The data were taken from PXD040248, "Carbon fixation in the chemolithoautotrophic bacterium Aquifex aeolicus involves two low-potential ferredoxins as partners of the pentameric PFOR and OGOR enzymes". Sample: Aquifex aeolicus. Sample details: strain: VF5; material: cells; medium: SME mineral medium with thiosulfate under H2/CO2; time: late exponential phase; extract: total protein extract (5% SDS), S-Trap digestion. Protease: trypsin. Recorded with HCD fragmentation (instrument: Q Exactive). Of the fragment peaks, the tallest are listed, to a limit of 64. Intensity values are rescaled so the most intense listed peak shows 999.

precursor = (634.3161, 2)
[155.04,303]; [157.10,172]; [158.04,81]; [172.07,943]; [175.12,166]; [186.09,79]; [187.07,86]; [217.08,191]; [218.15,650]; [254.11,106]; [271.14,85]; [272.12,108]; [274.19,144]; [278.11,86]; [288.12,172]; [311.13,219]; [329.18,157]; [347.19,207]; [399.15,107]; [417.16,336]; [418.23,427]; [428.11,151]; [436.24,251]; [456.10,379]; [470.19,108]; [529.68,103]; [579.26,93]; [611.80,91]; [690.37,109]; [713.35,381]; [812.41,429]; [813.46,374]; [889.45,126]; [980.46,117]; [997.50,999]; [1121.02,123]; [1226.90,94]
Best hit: GNVGQVNYSTTK
Reliability: probable, 90%
Mods: none | Bond coverage: 5 of 11 | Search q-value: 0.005 | Source protein: 3-oxoacyl-[acyl-carrier-protein] reductase FabG (fabG, O67610) | Protein positions: 150-161 | Protein's organism: Aquifex aeolicus | Measured neutral mass: 1266.618 Da
Interpreted peaks: 997.50: y9; 172.07: b2; 812.41: y7; 418.23: y4-H2O; 713.35: y6; 155.04: b2-NH3; 436.24: y4; 311.13: b4-NH3; 157.10: internal VG; 980.46: y9-NH3; 254.11: b3-NH3; 278.11: internal NY; 271.14: b3; 186.09: internal GQ